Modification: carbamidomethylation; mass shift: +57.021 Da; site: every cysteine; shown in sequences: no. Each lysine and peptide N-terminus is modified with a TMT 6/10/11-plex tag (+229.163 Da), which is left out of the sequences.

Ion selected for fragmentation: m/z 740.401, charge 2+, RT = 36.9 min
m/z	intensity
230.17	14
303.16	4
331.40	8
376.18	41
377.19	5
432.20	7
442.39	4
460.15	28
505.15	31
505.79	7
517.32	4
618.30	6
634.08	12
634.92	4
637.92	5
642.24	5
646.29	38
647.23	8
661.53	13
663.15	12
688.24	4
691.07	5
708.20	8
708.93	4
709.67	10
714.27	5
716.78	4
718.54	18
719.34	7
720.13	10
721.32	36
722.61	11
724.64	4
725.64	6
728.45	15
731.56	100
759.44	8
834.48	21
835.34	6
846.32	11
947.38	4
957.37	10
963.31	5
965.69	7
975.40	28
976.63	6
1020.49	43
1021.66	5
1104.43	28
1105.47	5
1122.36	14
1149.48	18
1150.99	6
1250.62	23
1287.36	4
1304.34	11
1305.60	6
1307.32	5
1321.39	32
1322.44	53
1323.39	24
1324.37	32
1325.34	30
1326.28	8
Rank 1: TEGELSEEK 0.99
Molecular formula: C57[13C]8H108N12[15N]2O24
Monoisotopic mass: 1478.7870 Da
Backbone bonds with an ion: 8 of 8
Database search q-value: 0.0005
From protein: [F-actin]-monooxygenase MICAL3 (Mical3, Q8CJ19)
Residues: 1937-1945
Measured neutral mass: 1478.787 Da
Ion assignments: {"a1": 303.16, "y1": 376.18, "y1 isotope": 377.19, "a2": 432.20, "b2": 460.15, "y2": 505.15, "b3": 517.32, "a4": 618.30, "y3": 634.08, "y3 isotope": 634.92, "b4": 646.29, "b4 isotope": 647.23, "y4": 721.32, "parent-H2O 2+": 731.56, "b5": 759.44, "y5": 834.48, "y5 isotope": 835.34, "b6": 846.32, "a7": 947.38, "b7-H2O": 957.37, "y6": 963.31, "b7": 975.40, "y7": 1020.49, "y7 isotope": 1021.66, "b8": 1104.43, "b8 isotope": 1105.47, "y8": 1149.48}

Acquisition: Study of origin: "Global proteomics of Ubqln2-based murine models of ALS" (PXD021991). Species in the dataset: Homo sapiens and Mus musculus. Sample conditions: material: hippocampus; tmt channels: Ubqln2 knockout and wild type littermates mixed; method: TMT10-plex SPS-MS3, Orbitrap Fusion; fraction: 4. Digestion of the proteins employed trypsin. Fragmentation was carried out by CID. Fragment masses are of low resolution, good to about 0.5 m/z.